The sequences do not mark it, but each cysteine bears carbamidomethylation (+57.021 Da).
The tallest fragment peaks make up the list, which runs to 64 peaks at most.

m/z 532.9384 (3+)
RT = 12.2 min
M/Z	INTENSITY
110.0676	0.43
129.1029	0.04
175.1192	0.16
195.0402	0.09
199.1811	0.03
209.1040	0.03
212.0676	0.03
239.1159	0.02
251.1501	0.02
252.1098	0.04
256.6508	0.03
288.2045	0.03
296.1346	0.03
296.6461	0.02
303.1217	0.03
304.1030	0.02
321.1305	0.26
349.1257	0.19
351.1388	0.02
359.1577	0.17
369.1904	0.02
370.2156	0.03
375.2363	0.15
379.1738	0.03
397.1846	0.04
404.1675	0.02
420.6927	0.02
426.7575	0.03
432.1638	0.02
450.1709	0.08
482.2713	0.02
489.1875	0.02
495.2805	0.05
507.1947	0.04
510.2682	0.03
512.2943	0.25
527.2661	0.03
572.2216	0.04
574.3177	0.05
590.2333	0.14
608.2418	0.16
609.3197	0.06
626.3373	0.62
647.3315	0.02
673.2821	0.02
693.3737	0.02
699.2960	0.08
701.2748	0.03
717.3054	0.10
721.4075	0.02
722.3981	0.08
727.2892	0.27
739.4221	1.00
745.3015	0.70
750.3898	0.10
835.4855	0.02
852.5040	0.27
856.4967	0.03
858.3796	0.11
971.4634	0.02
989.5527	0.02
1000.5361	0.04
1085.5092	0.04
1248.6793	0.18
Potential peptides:
#1 N[Ammonia-loss]NHTGTHILNHSLR - 75%
#2 NN[Ammonia-loss]HTGTHILNHSLR - 15%
Too few site-determining ions to place the modification firmly.
Species: Sordaria macrospora
Measured neutral mass: 1595.793 Da
Assignments (first sequence): y6 (739.4221); b7 (745.3015); y5 (626.3373); b7-H2O (727.2892); y7 (852.5040); a3 (321.1305); y4 (512.2943); b3 (349.1257); y11 (1248.6793); b6 (608.2418); y1 (175.1192); y3 (375.2363); b6-H2O (590.2333); b8 (858.3796); a7 (717.3054); y13²⁺ (750.3898); b2-NH3 (195.0402); y6-NH3 (722.3981); b4 (450.1709); y5-NH3 (609.3197); y8²⁺ (495.2805); y10²⁺ (574.3177); internal HTGT (397.1846); b5 (507.1947); b10 (1085.5092); internal NH (252.1098); b2 (212.0676); y4²⁺ (256.6508); y6²⁺ (370.2156); y7²⁺ (426.7575); y2 (288.2045); internal HTG (296.1346); prec-NH3³⁺ (527.2661); b5-H2O (489.1875); y6-H2O (721.4075); y8 (989.5527); y7-NH3 (835.4855); internal HI (251.1501); b9 (971.4634); y12²⁺ (693.3737); b8-H2O²⁺ (420.6927); internal HT (239.1159); b4-H2O (432.1638)

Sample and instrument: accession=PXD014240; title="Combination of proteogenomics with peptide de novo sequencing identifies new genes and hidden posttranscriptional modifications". Derived from Sordaria macrospora. Experimental condition: strain: R19027 (wild type); genotype: wild type; genome: PRJNA391581; material: mycelium; time: 7 days; medium: BMM liquid medium; method: trypsin digestion, pH 8. The sample was digested using trypsin.